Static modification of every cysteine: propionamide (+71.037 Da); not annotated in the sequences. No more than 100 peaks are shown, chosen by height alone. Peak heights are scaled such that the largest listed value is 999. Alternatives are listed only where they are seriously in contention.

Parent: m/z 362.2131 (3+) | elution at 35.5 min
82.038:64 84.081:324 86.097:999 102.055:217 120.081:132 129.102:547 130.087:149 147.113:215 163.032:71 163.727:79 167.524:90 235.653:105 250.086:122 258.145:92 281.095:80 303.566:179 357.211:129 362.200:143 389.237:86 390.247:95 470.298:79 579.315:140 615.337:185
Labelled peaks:
84.081: K-NH3 immonium
86.097: L/I immonium
102.055: E immonium
129.102: y1-H2O
130.087: y1-NH3
147.113: y1
235.653: b4^2+
258.145: y2-H2O
357.211: int. KID
389.237: y3
470.298: b4
615.337: y5
Top candidate: IKIDPELEK
Match probability: 90%
PTMs: none
Monoisotopic mass: 1083.6176 Da
Mass error: -0.1 ppm
Bond coverage: 3 of 8
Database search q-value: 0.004
From protein: Cytochrome c oxidase assembly protein COX16 homolog, mitochondrial (COX16, Q2NKS2)
Organism: Bos taurus
Neutral mass: 1083.617 Da

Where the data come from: Source species: Bos taurus. The protease here was trypsin. Measured on Q Exactive HF.